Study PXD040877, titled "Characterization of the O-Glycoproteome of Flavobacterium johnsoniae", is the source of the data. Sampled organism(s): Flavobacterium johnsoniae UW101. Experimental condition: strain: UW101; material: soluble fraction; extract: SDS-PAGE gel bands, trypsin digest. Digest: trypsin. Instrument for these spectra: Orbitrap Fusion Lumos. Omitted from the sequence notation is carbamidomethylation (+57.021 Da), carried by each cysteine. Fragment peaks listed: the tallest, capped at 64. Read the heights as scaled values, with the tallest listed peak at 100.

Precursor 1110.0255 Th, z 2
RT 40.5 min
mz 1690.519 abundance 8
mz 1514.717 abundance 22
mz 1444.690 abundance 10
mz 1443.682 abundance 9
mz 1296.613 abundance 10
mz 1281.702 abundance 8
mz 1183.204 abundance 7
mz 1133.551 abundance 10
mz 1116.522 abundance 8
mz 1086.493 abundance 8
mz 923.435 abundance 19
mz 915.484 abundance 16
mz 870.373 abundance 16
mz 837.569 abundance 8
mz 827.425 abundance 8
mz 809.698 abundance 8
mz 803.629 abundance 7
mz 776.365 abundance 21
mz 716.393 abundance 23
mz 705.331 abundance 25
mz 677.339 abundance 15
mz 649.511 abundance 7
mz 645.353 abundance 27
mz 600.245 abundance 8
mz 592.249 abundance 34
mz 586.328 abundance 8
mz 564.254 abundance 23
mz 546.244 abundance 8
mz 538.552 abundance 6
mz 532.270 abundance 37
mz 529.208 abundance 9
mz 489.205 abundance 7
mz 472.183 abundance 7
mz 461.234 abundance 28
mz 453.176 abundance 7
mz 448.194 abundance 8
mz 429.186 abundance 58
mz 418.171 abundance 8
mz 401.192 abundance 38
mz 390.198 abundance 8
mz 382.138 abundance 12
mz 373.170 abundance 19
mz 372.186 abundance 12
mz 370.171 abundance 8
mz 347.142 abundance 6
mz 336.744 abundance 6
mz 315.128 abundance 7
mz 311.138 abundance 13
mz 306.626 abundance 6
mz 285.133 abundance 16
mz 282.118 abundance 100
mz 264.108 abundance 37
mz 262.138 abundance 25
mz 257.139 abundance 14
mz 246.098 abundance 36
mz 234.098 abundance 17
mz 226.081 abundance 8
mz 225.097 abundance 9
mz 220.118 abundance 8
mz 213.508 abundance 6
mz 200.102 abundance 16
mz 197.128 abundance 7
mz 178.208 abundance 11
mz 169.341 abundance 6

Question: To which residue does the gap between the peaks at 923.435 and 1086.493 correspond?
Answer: The spacing of 163.058 matches tyrosine (Y), whose residue mass is 163.063.

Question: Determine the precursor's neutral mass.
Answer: 2218.036 Da [(m/z − 1.00728) × 2].

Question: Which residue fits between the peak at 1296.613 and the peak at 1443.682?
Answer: A gap of 147.069 fits phenylalanine (F), residue mass 147.068.

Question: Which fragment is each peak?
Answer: y2 (262.138), y3 (390.198), y4 (461.234), y5 (532.270), y6 (645.353), y7 (716.393), y9 (915.484), y10 (1133.551), y11 (1296.613), y12 (1443.682), y13 (1514.717), b3 (282.118), b4 (429.186), b5 (592.249), b6 (705.331), b7 (776.365), b8 (923.435), b9 (1086.493), y3-H2O (372.186), y3-NH3 (373.170), y8-NH3 (827.425), y10-NH3 (1116.522), b3-H2O (264.108), a4 (401.192), a5 (564.254), a6 (677.339), int(AQ) (200.102), int(SH) (225.097), int(HF-CO) (257.139), int(HF) (285.133), int(FY) (311.138), int(AQD) (315.128), int(YW[+31.9898]) (382.138), int(W[+31.9898]AQ) (418.171), int(HFY) (448.194), int(YW[+31.9898]A) (453.176), int(W[+31.9898]AQA) (489.205), int(FYW[+31.9898]) (529.208), int(AFYW[+31.9898]) (600.245), y12 isotope (1444.690)

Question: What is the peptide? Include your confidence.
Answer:
1. GSHFYLAFYW[+31.9898]AQALAAQDK (high, 90%)

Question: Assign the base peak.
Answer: At m/z 282.118: b3, corresponding to the first 3 residues (GSH), charge 1+.

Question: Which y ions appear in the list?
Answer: y2, y3, y4, y5, y6, y7, y9, y10, y11, y12 and y13.

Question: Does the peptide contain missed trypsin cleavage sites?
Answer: No site was missed.

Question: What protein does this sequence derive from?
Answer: Isocitrate dehydrogenase [NADP] (Fjoh_2181, A5FHV4), residues 657 to 675.